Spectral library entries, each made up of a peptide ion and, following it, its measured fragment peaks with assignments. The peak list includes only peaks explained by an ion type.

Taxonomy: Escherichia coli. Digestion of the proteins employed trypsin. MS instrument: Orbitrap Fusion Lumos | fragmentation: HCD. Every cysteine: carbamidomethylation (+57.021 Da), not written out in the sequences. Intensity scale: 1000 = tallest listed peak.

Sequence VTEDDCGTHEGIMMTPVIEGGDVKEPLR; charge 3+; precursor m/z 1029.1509
{169.134, 117} <PV-CO internal>
{175.119, 84} <y1>
{197.129, 161} <PV internal>
{385.257, 241} <y3>
{485.772, 165} <y9++>
{514.300, 127} <y4>
{550.293, 142} <y10++>
{606.835, 238} <y11++>
{642.396, 147} <y5>
{657.770, 102} <b12++>
{704.896, 729} <y13++>
{723.290, 85} <b13++>
{741.465, 235} <y6>
{755.420, 140} <y14++>
{830.329, 161} <b15-H2O++>
{839.335, 130} <b15++>
{886.461, 98} <y16++>
{887.861, 103} <b16++>
{913.514, 185} <y8>
{937.395, 95} <b17++>
{970.535, 755} <y9>
{1015.383, 105} <b9>
{1023.148, 307} <p-H2O+++>
{1099.578, 798} <y10>
{1104.565, 179} <y20++>
{1144.425, 139} <b10>
{1201.446, 119} <b11>
{1212.662, 525} <y11>
{1311.731, 164} <y12>
{1314.531, 325} <b12>
{1351.097, 99} <b25++>
{1408.784, 1000} <y13>
{1445.573, 199} <b13>
{1509.832, 133} <y14>
{1576.613, 230} <b14>
{1659.651, 184} <b15-H2O>
{1677.661, 395} <b15>
Match probability: 99%